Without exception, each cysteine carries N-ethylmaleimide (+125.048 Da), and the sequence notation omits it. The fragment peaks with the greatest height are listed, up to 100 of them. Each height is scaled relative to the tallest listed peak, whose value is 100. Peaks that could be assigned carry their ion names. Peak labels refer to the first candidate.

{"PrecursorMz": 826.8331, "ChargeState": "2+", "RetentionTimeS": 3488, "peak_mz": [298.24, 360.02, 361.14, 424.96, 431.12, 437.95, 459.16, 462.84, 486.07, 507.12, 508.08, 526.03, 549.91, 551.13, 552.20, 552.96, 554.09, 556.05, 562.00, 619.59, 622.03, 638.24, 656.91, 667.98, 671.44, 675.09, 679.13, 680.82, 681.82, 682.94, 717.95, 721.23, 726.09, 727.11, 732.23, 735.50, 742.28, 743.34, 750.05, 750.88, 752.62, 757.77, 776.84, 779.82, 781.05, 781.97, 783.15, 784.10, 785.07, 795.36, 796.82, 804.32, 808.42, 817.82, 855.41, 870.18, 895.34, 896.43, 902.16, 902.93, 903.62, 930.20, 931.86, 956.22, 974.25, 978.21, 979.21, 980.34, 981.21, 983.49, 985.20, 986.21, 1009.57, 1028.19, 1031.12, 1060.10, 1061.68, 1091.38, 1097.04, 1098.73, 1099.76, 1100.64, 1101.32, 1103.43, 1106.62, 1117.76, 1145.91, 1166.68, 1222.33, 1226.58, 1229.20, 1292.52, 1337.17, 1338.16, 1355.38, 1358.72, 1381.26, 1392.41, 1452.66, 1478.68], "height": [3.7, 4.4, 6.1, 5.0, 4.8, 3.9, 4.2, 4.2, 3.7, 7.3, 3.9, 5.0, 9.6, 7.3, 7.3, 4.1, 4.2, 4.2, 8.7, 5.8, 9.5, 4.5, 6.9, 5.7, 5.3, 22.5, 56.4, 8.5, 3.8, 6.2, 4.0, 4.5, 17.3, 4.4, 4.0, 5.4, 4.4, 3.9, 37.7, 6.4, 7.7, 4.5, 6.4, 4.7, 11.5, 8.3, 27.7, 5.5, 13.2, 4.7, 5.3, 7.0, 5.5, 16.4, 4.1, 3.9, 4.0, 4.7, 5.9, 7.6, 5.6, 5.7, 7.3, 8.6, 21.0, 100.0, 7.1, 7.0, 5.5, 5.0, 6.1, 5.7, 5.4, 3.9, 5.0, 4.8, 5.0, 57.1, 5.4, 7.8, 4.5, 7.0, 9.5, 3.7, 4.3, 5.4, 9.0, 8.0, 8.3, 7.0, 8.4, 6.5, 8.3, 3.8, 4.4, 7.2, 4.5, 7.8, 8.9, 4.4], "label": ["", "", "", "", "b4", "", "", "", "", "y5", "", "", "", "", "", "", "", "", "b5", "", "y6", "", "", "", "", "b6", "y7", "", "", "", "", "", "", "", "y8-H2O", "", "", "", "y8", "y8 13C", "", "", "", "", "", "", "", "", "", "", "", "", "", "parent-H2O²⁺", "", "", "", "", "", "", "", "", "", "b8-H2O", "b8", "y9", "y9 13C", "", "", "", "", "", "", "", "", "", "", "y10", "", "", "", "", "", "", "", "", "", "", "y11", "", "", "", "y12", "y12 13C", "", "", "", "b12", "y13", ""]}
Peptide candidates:
  VTDDMLCAGDMDGGK (prob. 0.99)
Mods: only the fixed ones | Elemental formula: C65H105N17O27S3 | Observed mass: 1651.652 Da

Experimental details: The peptides result from digestion with trypsin. Precursors were fragmented using CID; instrument: Orbitrap Fusion Lumos. Expect fragment mass errors of up to 0.5 m/z.